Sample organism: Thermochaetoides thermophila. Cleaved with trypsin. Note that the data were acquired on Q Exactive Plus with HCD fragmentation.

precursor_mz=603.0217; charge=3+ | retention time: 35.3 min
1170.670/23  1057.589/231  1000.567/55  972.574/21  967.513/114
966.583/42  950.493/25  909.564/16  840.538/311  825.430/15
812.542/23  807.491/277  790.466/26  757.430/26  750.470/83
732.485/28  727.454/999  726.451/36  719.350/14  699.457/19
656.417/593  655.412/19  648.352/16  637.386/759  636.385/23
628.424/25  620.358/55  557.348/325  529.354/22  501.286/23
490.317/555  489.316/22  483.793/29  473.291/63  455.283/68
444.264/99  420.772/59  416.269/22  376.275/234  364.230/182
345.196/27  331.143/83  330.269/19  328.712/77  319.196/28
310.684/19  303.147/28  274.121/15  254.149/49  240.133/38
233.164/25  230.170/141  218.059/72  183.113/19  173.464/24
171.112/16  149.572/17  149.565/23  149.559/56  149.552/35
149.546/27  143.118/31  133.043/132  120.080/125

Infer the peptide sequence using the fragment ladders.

The precursor's neutral mass is 1806.043 Da, given m/z 603.0217 and charge 3+.

Reading from the C-terminal end, the y series starts at water plus a proton (19.018):
y1 376.275: +357.257 = K(+229.16)
y2 490.317: +114.042 = N
y3 637.386: +147.069 = F
y4 750.470: +113.084 = L/I
y5 807.491: +57.021 = G
y6 967.513: +160.022 = C(+57.02)
From the end of the y ladder to the whole peptide (MH+): 839.54 = a gap (residues unknown)

b series, N-terminal residue first, counted from a proton (1.007):
b1 345.196: +344.189 = D with the terminal +229.16
b2 444.264: +99.068 = V
b3 557.348: +113.084 = L/I
b4 656.417: +99.069 = V
b5 727.454: +71.037 = A
b6 840.538: +113.084 = L/I
b7 1000.567: +160.029 = C(+57.02)
b8 1057.589: +57.022 = G
b9 1170.670: +113.081 = L/I
Last b ion to MH+ minus water: 618.37 = a gap (residues unknown)

The match is (+229.16)-DVIVALC(+57.02)GLFNK(+229.16) (calculated mass 1806.048 Da). The ladders do not distinguish L from I.

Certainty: high
Fragment matches:
ion	m/z
y1	376.28
y2	490.32
y3	637.39
y3^2	319.20
y4	750.47
y5	807.49
y6	967.51
b1	345.20
b2	444.26
b3	557.35
b4	656.42
b5	727.45
b6	840.54
b7	1000.57
b8	1057.59
b9	1170.67
y2-17	473.29
y3-17	620.36
y3-17^2	310.68
y5-17	790.47
y6-17	950.49
a2	416.27
a3	529.35
a4	628.42
a5	699.46
a6	812.54
a7	972.57
VA-28 internal	143.12
VA internal	171.11
C(+57.02)G internal	218.06
LC(+57.02) internal	274.12
LC(+57.02)G internal	331.14
immonium F	120.08
immonium C(cam)	133.04
cleaved tag	230.17